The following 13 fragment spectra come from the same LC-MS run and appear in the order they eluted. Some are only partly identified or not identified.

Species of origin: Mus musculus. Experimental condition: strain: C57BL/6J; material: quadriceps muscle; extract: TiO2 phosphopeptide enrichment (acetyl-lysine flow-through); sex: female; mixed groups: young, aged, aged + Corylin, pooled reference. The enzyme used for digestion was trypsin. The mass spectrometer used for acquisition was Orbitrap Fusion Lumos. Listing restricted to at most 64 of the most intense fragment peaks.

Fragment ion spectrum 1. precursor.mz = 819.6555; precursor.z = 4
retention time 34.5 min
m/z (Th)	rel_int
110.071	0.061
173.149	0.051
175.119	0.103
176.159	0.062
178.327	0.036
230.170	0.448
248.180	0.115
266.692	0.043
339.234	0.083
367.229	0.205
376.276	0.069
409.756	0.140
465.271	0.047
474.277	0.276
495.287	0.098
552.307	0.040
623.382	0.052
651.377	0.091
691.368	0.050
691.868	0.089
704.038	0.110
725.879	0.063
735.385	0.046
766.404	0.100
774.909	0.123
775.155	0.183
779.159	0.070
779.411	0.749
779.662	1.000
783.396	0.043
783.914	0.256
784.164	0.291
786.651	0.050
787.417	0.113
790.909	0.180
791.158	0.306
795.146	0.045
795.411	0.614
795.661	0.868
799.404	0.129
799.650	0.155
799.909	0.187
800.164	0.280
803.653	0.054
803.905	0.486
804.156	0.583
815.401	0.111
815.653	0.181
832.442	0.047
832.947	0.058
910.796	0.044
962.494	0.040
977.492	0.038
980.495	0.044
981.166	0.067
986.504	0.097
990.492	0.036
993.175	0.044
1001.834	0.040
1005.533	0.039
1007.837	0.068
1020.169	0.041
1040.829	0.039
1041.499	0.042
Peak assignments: y1+ +R (175.12) | y2++ +K[TMT6plex] (266.69) | y5++ +AQS (409.76) | y6++ +E (474.28) | y10++ (691.37) | b1+ +[TMT6plex]-H (367.23) | b2+ +Q (495.29) | b3+ +G (552.31) | b4+ +V (651.38) | y6-H2O++ (465.27) | y11-H3PO4++ (725.88) | y12-H3PO4++ (783.40) | b14-H3PO4++ (980.50) | a1+ (339.23) | a4+ (623.38) | precursor-NH3++++ (815.40) | Imm-H (110.07) | intact tag (230.17) | precursor-NH3++++ isotope (815.65)
Ranking: {"[TMT6plex]-HQGVMVGMGQ[Deamidated]K[TMT6plex]DS[Phospho]YVGDEAQSK[TMT6plex]R": "55%", "[TMT6plex]-HQGVMVGMGQK[TMT6plex]DS[Phospho]YVGDEAQSK[TMT6plex]R as its M+1 isotope": "20%", "something else": "25%"}

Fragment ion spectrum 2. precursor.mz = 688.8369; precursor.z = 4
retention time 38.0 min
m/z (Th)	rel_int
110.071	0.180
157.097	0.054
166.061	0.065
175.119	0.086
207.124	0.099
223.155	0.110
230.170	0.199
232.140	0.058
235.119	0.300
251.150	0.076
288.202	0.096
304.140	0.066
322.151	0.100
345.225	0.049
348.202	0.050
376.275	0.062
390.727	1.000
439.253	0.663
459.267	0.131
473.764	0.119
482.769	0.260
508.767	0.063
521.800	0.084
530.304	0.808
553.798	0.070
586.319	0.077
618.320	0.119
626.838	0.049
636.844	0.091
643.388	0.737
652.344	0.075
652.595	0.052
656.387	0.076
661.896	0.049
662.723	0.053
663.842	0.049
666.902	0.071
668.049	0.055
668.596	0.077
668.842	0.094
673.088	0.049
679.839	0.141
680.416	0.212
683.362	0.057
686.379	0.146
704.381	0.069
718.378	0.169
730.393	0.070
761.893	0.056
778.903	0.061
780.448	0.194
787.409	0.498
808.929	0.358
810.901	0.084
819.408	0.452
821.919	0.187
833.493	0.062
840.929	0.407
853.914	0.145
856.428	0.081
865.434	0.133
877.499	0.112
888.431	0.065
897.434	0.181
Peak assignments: y1+ +R (175.12) | y2+ +G (232.14) | y3+ +I (345.23) | y4+ +N (459.27) | y5+ +A (530.30) | y6+ +I (643.39) | y7+ +H (780.45) | y7++ (390.73) | y8+ +P (877.50) | y8++ (439.25) | y9++ +S (482.77) | b5++ (553.80) | b6++ +E (618.32) | b7++ +T (668.84) | b8++ +V (718.38) | b9++ +S (761.89) | b10++ +D (819.41) | y9-H2O++ (473.76) | b10-NH3++ (810.90) | int. PH-CO (207.12) | int. HI-CO (223.16) | int. PH (235.12) | int. HI (251.15) | int. SPH-H2O (304.14) | int. SPH (322.15) | int. PHI (348.20) | Imm-H (110.07) | intact tag (230.17)
Ranking: {"[TMT6plex]-QM[Oxidation]EK[TMT6plex]DETVSDC[Methylthio]SPHIANIGR as its M+2 isotope": "99%"}

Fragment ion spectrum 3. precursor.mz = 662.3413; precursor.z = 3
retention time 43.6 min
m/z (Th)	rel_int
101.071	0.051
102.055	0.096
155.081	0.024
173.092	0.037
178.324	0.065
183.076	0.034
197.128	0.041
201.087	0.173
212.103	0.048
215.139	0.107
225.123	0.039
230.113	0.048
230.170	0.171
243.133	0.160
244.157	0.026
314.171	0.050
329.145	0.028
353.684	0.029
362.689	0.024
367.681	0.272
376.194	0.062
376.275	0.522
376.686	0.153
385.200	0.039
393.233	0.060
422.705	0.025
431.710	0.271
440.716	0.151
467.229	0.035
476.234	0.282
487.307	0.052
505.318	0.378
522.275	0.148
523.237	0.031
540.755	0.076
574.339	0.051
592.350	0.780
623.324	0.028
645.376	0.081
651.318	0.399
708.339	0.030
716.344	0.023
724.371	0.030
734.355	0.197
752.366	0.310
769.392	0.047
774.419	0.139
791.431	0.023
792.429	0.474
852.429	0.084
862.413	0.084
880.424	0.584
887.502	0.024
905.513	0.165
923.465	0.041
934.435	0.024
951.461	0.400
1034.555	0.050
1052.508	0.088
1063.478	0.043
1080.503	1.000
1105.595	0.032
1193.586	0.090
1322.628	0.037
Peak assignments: y1+ +K[TMT6plex] (376.28) | y2+ +Q[Deamidated] (505.32) | y3+ +S (592.35) | y5+ +EA (792.43) | y6+ +L (905.51) | y7+ +E (1034.56) | y8+ +A (1105.60) | b1+ +[TMT6plex]-Y (393.23) | b2+ +E (522.28) | b3+ +E (651.32) | b4+ +T (752.37) | b5+ +Q (880.42) | b6+ +A (951.46) | b7+ +E (1080.50) | b8+ +L (1193.59) | b9+ +E (1322.63) | y2-H2O+ (487.31) | y3-H2O+ (574.34) | y4-H2O+ (645.38) | y5-H2O+ (774.42) | y6-H2O+ (887.50) | b4-H2O+ (734.36) | b5-H2O+ (862.41) | b6-NH3+ (934.44) | b7-NH3+ (1063.48) | a3+ (623.32) | a4+ (724.37) | a5+ (852.43) | a6+ (923.47) | a7+ (1052.51) | int. AE-CO (173.09) | int. AE-H2O (183.08) | int. AE (201.09) | int. TQ-H2O (212.10) | int. EL-CO (215.14) | int. EL-H2O (225.12) | int. TQ (230.11) | int. EL (243.13) | int. AEL (314.17) | int. QAE (329.15) | Imm-Q (101.07) | Imm-E (102.06) | intact tag (230.17)
Ranking: {"[TMT6plex]-YEETQAELEASQ[Deamidated]K[TMT6plex]": "99%"}
Error: -1.1 ppm

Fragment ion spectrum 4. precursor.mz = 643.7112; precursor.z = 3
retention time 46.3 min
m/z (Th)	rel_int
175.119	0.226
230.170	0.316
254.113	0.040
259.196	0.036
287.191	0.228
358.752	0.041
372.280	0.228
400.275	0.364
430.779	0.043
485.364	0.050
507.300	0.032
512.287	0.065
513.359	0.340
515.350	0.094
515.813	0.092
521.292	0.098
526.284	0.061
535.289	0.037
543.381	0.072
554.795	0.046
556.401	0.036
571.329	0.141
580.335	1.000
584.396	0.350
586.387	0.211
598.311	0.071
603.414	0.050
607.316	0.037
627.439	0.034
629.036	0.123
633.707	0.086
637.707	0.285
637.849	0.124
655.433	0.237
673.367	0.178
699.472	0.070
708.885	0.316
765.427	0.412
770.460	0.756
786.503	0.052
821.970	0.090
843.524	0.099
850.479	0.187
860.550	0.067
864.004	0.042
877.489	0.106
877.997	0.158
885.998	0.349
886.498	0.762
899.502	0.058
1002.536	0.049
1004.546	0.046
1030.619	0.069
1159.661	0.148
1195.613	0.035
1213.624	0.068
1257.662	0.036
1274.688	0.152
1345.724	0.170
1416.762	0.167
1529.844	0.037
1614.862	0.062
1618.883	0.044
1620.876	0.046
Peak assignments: y1+ +R (175.12) | y3+ +AK[TMT6plex] (603.41) | y4++ +I (358.75) | y6+ +GS (860.55) | y6++ (430.78) | y8+ +S[Dehydrated]T (1030.62) | y8++ (515.81) | y9+ +E (1159.66) | y9++ (580.34) | y10+ +D (1274.69) | y10++ (637.85) | y11+ +A (1345.72) | y11++ (673.37) | y12+ +A (1416.76) | y12++ (708.89) | y13+ +L (1529.84) | y13++ (765.43) | y14++ +I (821.97) | b1+ +[TMT6plex]-G (287.19) | b2+ +I (400.28) | b3+ +L (513.36) | b4+ +A (584.40) | b5+ +A (655.43) | b6+ +D (770.46) | b7+ +E (899.50) | b11+ (1213.62) | b14++ +IAK[TMT6plex] (878.00) | y2-NH3+ (515.35) | y3-NH3+ (586.39) | y4-NH3+ (699.47) | y5-NH3+ (786.50) | y6-NH3+ (843.52) | y8-NH3++ (507.30) | y9-H2O++ (571.33) | y10-NH3+ (1257.66) | b11-H2O+ (1195.61) | a1+ (259.20) | a2+ (372.28) | a3+ (485.36) | a4+ (556.40) | a5+ (627.44) | precursor-H2O+++ (637.71) | intact tag (230.17)
Ranking: {"[TMT6plex]-GILAADES[Dehydrated]TGSIAK[TMT6plex]R": "60%", "[TMT6plex]-GILAADEST[Dehydrated]GSIAK[TMT6plex]R": "25%"}

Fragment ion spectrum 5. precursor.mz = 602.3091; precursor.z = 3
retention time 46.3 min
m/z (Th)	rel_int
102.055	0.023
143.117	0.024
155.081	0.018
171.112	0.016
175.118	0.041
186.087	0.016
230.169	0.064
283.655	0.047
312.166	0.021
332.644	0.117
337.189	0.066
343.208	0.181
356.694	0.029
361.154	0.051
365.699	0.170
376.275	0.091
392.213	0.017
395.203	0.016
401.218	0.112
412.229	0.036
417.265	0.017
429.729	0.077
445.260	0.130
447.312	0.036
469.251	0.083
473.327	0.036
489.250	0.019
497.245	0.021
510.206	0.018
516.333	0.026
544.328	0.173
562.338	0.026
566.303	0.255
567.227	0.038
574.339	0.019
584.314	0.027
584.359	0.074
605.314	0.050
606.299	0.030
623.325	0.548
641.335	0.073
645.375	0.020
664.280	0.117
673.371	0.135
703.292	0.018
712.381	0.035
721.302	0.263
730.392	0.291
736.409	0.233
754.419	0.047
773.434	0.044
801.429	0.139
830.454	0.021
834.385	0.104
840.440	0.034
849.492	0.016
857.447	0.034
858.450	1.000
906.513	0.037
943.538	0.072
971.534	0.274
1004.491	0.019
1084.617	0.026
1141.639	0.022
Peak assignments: y1+ +R (175.12) | y3+ +PA (343.21) | y4+ +S[Phospho] (510.21) | y5+ +G (567.23) | y6+ +P (664.28) | y6++ (332.64) | y7+ +G (721.30) | y7++ (361.15) | y8+ +L (834.39) | y10+ +GL (1004.49) | b3+ +[TMT6plex]-SGA (445.26) | b4+ +V (544.33) | b5+ +Q[Deamidated] (673.37) | b6+ +G (730.39) | b7+ +A (801.43) | b8+ +G (858.45) | b9+ +L (971.53) | b10+ +L (1084.62) | b11+ +G (1141.64) | y4-H3PO4+ (412.23) | y5-H3PO4+ (469.25) | y6-H3PO4+ (566.30) | y6-H3PO4++ (283.66) | y7-H3PO4+ (623.33) | y7-H2O+ (703.29) | y7-H3PO4++ (312.17) | y8-H3PO4+ (736.41) | y9-H3PO4+ (849.49) | y10-H3PO4+ (906.51) | b6-H2O+ (712.38) | b8-H2O+ (840.44) | a3+ (417.27) | a4+ (516.33) | a5+ (645.38) | a7+ (773.43) | a8+ (830.45) | a9+ (943.54) | int. AV-CO (143.12) | int. GP (155.08) | int. AV (171.11) | int. GAG (186.09) | intact tag (230.17)
Ranking: {"[TMT6plex]-SGAVQ[Deamidated]GAGLLGPGS[Phospho]PAR": "90%"}
Error: -1.6 ppm

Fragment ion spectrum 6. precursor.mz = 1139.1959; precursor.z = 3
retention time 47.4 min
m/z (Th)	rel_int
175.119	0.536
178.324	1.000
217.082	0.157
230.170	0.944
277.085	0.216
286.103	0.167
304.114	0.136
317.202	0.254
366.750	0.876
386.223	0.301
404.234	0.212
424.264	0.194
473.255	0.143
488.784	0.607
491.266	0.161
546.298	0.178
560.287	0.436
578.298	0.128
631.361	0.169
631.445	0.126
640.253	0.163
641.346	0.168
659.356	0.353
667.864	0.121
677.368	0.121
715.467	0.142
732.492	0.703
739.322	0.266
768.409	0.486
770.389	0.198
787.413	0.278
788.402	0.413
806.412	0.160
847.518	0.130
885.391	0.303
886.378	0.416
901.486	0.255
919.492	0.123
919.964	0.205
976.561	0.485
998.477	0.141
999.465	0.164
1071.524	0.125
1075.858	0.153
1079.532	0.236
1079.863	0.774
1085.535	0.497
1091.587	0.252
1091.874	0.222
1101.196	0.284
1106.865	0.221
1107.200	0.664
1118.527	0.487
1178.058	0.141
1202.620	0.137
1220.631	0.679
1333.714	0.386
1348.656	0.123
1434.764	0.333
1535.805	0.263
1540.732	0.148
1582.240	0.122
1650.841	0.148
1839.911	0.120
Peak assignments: y1+ +R (175.12) | y3+ +K[TMT6plex]V (631.45) | y4+ +T (732.49) | y4++ (366.75) | y5+ +D (847.52) | y5++ (424.26) | y6+ +E (976.56) | y6++ (488.78) | y7+ +D (1091.59) | y7++ (546.30) | y8+ +E (1220.63) | y9+ +I (1333.71) | y10+ +T (1434.76) | y11+ +T (1535.81) | y11++ (768.41) | y12+ +N[Deamidated] (1650.84) | y14++ +ST (919.96) | y17++ +SSE (1071.52) | b1+ +[TMT6plex]-S (317.20) | b2+ +S (404.23) | b3+ +S (491.27) | b6+ +S[Phospho]VQ (885.39) | b7+ +L (998.48) | y4-NH3+ (715.47) | y8-H2O+ (1202.62) | b2-H2O+ (386.22) | b3-H2O+ (473.26) | b4-H3PO4+ (560.29) | b4-H2O+ (640.25) | b5-H3PO4+ (659.36) | b5-H2O+ (739.32) | b6-H3PO4+ (787.41) | int. ES (217.08) | int. M[Oxidation]E (277.09) | int. ESS-H2O (286.10) | int. ESS (304.11) | intact tag (230.17)
Ranking: {"[TMT6plex]-SSSS[Phospho]VQLM[Oxidation]ESSESTN[Deamidated]TTIEDEDTK[TMT6plex]VR": "90%"}
Error: +0.6 ppm

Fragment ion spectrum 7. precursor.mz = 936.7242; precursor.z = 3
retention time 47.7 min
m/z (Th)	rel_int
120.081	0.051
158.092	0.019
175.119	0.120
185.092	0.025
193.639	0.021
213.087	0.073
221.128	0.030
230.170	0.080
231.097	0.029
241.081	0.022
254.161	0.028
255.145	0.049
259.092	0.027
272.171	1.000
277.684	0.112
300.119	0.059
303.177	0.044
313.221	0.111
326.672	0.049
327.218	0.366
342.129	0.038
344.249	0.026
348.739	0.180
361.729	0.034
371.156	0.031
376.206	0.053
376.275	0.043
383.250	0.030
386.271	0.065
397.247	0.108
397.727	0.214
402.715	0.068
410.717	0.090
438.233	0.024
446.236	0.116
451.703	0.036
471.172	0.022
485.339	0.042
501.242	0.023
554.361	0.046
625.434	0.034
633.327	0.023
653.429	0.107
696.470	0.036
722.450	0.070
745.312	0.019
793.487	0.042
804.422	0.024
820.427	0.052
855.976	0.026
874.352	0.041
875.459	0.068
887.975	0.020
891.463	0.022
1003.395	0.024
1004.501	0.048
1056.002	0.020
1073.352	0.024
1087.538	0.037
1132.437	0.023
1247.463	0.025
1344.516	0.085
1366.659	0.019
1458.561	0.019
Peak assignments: y1+ +R (175.12) | y2+ +P (272.17) | y4+ +ND (501.24) | y6+ +ED (745.31) | y7+ +E (874.35) | y8+ +E (1003.40) | y9+ +E (1132.44) | y10+ +D (1247.46) | y11+ +P (1344.52) | y12+ +N (1458.56) | b1+ +[TMT6plex]-R (386.27) | b1++ (193.64) | b2+ +V (485.34) | b3++ +S[Phospho] (326.67) | b4++ +V (376.21) | y1-NH3+ (158.09) | y2-H2O+ (254.16) | y2-NH3+ (255.15) | b3-H3PO4+ (554.36) | b3-H3PO4++ (277.68) | b4-H3PO4+ (653.43) | b4-H3PO4++ (327.22) | int. PD-CO (185.09) | int. PD (213.09) | int. ET (231.10) | int. EE-H2O (241.08) | int. EE (259.09) | int. PDE (342.13) | int. PDEE (471.17) | Imm-F (120.08) | intact tag (230.17)
Ranking: {"[TMT6plex]-RVS[Phospho]VC[Methylthio]AETFNPDEEEEDNDPR as its M+2 isotope": "95%"}

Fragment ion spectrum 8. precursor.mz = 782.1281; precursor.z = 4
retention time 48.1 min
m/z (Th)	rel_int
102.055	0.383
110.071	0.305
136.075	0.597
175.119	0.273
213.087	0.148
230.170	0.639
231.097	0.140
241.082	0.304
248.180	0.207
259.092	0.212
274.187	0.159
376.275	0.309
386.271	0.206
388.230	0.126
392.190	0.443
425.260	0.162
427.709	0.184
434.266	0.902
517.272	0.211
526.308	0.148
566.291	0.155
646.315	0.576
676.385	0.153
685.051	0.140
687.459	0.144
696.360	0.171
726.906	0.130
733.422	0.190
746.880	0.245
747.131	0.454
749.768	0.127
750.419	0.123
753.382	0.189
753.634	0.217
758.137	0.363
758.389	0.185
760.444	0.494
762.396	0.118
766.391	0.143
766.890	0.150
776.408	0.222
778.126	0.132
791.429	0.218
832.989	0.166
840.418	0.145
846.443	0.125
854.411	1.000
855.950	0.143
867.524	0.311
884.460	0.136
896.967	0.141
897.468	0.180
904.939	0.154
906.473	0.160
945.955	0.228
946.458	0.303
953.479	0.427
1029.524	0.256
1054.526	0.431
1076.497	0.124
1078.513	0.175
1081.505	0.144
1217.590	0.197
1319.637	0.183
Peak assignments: y1+ +R (175.12) | y2+ +V (274.19) | y3+ +N (388.23) | y4+ +E (517.27) | y5+ +E (646.32) | y6++ +H (392.19) | y7+ +A (854.41) | y7++ (427.71) | y8+ +V (953.48) | y9+ +T (1054.53) | y10+ +Y (1217.59) | b1+ +[TMT6plex]-R (386.27) | b10++ (696.36) | b6-H3PO4+ (867.52) | b6-H3PO4++ (434.27) | b8-H3PO4++ (526.31) | b8-H2O++ (566.29) | b12-H2O++ (766.39) | b15-NH3++ (945.96) | int. ET-H2O (213.09) | int. ET (231.10) | int. EE-H2O (241.08) | int. EE (259.09) | Imm-E (102.06) | Imm-H (110.07) | Imm-Y (136.08) | intact tag (230.17) | b12-H2O++ isotope (766.89) | b15-NH3++ isotope (946.46)
Ranking: {"[TMT6plex]-RPLTTS[Phospho]PSLEGTQETYTVAHEENVR as its M+1 isotope": "60%", "[TMT6plex]-RPLTT[Phospho]SPSLEGTQETYTVAHEENVR as its M+1 isotope": "15%", "[TMT6plex]-RPLT[Phospho]TSPSLEGTQETYTVAHEENVR as its M+1 isotope": "15%", "[TMT6plex]-RPLT[Phospho]TSPSLEGTQ[Deamidated]ETYTVAHEENVR": "10%"}

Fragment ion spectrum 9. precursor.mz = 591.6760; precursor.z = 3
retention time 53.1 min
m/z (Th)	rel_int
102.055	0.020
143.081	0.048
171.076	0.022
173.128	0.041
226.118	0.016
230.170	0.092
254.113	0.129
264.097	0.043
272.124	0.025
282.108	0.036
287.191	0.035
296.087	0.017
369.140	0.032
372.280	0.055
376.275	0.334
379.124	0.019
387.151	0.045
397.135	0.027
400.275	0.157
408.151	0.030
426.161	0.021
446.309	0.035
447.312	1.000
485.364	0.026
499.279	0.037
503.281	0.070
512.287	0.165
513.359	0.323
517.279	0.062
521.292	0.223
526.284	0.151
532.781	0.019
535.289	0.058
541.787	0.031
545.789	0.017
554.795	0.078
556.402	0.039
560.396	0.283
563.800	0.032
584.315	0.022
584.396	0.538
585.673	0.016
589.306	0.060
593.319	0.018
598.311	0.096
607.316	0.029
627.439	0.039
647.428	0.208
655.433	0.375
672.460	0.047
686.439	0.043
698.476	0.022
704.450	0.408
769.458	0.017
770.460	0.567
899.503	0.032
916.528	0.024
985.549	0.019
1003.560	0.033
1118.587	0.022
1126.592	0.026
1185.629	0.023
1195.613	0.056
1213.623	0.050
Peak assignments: y1+ +K[TMT6plex] (376.28) | y2+ +A (447.31) | y3+ +I (560.40) | y4+ +S (647.43) | y5+ +G (704.45) | y8+ +ES[Dehydrated]T (1003.56) | y9+ +D (1118.59) | b1+ +[TMT6plex]-G (287.19) | b2+ +I (400.28) | b3+ +L (513.36) | b4+ +A (584.40) | b5+ +A (655.43) | b6+ +D (770.46) | b7+ +E (899.50) | b10+ +S[Dehydrated]TG (1126.59) | b11+ +S (1213.62) | y5-H2O+ (686.44) | y8-H2O+ (985.55) | b11-H2O+ (1195.61) | a2+ (372.28) | a3+ (485.36) | a4+ (556.40) | a5+ (627.44) | a11+ (1185.63) | precursor-H2O+++ (585.67) | int. AA (143.08) | int. S[Dehydrated]T (171.08) | int. AADE (387.15) | Imm-E (102.06) | intact tag (230.17)
Ranking: {"[TMT6plex]-GILAADES[Dehydrated]TGSIAK[TMT6plex]": "60%", "[TMT6plex]-GILAADEST[Dehydrated]GSIAK[TMT6plex]": "25%"}

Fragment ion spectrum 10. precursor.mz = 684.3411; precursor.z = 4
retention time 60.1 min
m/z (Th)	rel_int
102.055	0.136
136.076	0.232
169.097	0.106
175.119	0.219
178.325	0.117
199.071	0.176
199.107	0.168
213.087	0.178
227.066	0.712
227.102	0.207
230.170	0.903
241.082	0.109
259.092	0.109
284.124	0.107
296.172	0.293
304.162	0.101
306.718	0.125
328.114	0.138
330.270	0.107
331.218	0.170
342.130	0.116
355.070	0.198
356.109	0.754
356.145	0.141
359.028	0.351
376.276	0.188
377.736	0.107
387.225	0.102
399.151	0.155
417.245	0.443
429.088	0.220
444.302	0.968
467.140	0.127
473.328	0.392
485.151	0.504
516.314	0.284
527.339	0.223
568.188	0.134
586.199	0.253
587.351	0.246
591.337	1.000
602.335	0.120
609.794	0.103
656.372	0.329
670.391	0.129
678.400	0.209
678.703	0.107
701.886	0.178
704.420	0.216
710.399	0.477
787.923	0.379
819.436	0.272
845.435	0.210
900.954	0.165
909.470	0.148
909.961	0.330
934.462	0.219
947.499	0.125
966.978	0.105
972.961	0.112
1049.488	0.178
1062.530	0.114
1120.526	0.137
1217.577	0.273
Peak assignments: y1+ +R (175.12) | y2+ +Q[Deamidated] (304.16) | y3+ +L (417.25) | y4+ +V (516.31) | y5+ +A (587.35) | b1+ +[TMT6plex]-T (331.22) | b2+ +L (444.30) | b3+ +M[Oxidation] (591.34) | b4+ +L (704.42) | b6+ +NE (947.50) | b7+ +D (1062.53) | b8++ +K[TMT6plex] (710.40) | b12++ (909.47) | y6-H2O+ (656.37) | b3-CH4SO+ (527.34) | b8-NH3++ (701.89) | b12-NH3++ (900.95) | int. PAD (284.12) | int. PADD (399.15) | int. EDK[TMT6plex] (602.34) | Imm-E (102.06) | Imm-Y (136.08) | intact tag (230.17)
Ranking: {"[TMT6plex]-TLM[Oxidation]LNEDK[TMT6plex]PADDY[Phospho]SAVLQ[Deamidated]R": "85%", "something else": "15%"}
Error: +0.5 ppm

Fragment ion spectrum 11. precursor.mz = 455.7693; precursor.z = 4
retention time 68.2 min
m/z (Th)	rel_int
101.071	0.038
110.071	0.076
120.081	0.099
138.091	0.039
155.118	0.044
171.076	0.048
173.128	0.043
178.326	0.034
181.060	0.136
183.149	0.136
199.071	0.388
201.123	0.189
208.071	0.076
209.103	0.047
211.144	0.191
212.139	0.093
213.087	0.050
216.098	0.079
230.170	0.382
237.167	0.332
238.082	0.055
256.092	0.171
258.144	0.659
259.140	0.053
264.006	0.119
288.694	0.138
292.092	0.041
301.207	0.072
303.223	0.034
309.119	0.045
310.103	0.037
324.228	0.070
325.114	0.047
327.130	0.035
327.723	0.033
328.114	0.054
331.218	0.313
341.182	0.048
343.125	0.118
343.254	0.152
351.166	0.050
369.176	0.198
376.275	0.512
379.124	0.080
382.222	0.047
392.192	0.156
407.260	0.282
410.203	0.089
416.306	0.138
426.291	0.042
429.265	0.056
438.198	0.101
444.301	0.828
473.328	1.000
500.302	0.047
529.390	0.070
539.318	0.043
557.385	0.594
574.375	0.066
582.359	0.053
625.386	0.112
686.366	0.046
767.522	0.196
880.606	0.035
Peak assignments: y1+ +K[TMT6plex] (376.28) | y2+ +P (473.33) | y2++ (237.17) | y3+ +T (574.38) | b1+ +[TMT6plex]-T (331.22) | b2+ +I (444.30) | b3+ +I (557.39) | b5+ +PL (767.52) | b6+ +I (880.61) | b2-H2O+ (426.29) | a1+ (303.22) | a2+ (416.31) | a3+ (529.39) | int. IS-CO (173.13) | int. IP-CO (183.15) | int. IS (201.12) | int. IP (211.14) | int. SQ (216.10) | int. IIP (324.23) | int. PLISQ (539.32) | Imm-Q (101.07) | intact tag (230.17)
Ranking: {"[TMT6plex]-TIIPLISQC[Methylthio]TPK[TMT6plex] as its M+2 isotope": "70%", "[TMT6plex]-TIIPLISQ[Deamidated]C[Methylthio]TPK[TMT6plex] as its M+1 isotope": "25%"}

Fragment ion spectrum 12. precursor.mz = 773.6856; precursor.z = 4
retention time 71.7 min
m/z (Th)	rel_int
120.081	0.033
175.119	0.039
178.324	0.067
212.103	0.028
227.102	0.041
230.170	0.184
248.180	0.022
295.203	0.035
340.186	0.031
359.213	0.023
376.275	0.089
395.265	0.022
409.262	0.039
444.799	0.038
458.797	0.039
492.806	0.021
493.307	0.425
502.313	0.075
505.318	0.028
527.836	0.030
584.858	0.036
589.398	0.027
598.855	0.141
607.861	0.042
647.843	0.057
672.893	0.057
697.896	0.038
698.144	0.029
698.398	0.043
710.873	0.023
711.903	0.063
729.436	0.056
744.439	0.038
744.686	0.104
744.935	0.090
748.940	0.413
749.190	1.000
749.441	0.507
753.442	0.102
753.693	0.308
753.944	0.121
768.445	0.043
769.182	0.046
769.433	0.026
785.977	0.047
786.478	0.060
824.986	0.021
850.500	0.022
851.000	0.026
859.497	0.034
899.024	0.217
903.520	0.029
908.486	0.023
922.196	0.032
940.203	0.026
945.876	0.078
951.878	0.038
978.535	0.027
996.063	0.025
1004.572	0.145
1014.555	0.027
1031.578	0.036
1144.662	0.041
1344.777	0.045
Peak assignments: y1+ +R (175.12) | y3+ +GK[TMT6plex] (589.40) | y3++ (295.20) | y6+ +NAE (903.52) | y7+ +Q (1031.58) | y8+ +L (1144.66) | y10+ +SL (1344.78) | y10++ (672.89) | y11++ +L (729.44) | y12++ +L (785.98) | y13++ +E (850.50) | y14++ +P (899.02) | y16++ +PN (1004.57) | b1+ +[TMT6plex]-E (359.21) | b3++ +TK[TMT6plex] (409.26) | b4++ +V (458.80) | b7++ +S[Phospho]PN (647.84) | y7-NH3+ (1014.56) | y16-NH3++ (996.06) | b5-H3PO4++ (493.31) | b7-H3PO4++ (598.86) | b9-H3PO4++ (711.90) | b10-H3PO4++ (768.45) | b11-H3PO4++ (824.99) | b12-H2O++ (908.49) | precursor-H3PO4++++ (748.94) | precursor-NH3++++ (769.18) | int. PEL (340.19) | intact tag (230.17) | precursor-H3PO4++++ isotope (749.19) | precursor-H3PO4++++ 2nd isotope (749.44) | precursor-NH3++++ isotope (769.43) | y12++ isotope (786.48) | y13++ isotope (851.00)
Ranking: {"[TMT6plex]-ETK[TMT6plex]VS[Phospho]PNPELLSLLQNAEGK[TMT6plex]R as its M+1 isotope": "99%"}

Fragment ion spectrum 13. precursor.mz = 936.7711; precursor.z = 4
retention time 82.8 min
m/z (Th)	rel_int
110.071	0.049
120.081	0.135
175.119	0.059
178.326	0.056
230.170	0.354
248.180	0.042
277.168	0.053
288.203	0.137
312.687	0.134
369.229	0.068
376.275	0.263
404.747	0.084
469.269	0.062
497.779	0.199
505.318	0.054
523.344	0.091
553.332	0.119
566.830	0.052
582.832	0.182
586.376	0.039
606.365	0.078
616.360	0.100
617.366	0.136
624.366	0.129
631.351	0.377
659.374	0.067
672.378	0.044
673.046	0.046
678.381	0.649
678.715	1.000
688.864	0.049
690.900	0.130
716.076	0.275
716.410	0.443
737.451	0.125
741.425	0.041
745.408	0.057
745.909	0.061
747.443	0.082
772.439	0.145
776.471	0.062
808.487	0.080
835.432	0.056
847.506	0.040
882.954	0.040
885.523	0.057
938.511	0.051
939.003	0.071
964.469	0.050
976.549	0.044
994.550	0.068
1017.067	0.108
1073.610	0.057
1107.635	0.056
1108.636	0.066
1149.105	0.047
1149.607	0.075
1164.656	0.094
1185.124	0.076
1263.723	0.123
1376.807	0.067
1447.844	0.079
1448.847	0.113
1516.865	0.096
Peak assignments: y1+ +K[TMT6plex] (376.28) | y2+ +E (505.32) | y3+ +T (606.37) | y5+ +GI (776.47) | y6+ +A (847.51) | y7+ +E (976.55) | y8++ +R (566.83) | y9++ +E (631.35) | y10++ +D (688.86) | y11++ +L (745.41) | y12+++ +K[TMT6plex] (616.36) | y13+++ +E (659.37) | y14++ +G (1017.07) | y14+++ (678.38) | y15++ +I (1073.61) | y15+++ (716.08) | b3+ +[TMT6plex]-VSH (553.33) | b3++ (277.17) | b4+ +A (624.37) | b4++ (312.69) | b5+ +L (737.45) | b5++ (369.23) | b6+ +A (808.49) | b6++ (404.75) | b7++ +E (469.27) | b8+ +G (994.55) | b8++ (497.78) | b9+ +L (1107.64) | b10+ +G (1164.66) | b10++ (582.83) | b11+ +V (1263.72) | b12+ +I (1376.81) | b13+ +A (1447.84) | int. K[TMT6plex]LD (586.38) | Imm-H (110.07) | intact tag (230.17) | y14+++ isotope (678.72) | y15+++ isotope (716.41) | y11++ isotope (745.91) | b9+ isotope (1108.64) | b13+ isotope (1448.85)
Ranking: {"[TMT6plex]-VSHALAEGLGVIAC[Methylthio]IGEK[TMT6plex]LDEREAGITEK[TMT6plex] as its M+2 isotope": "99%"}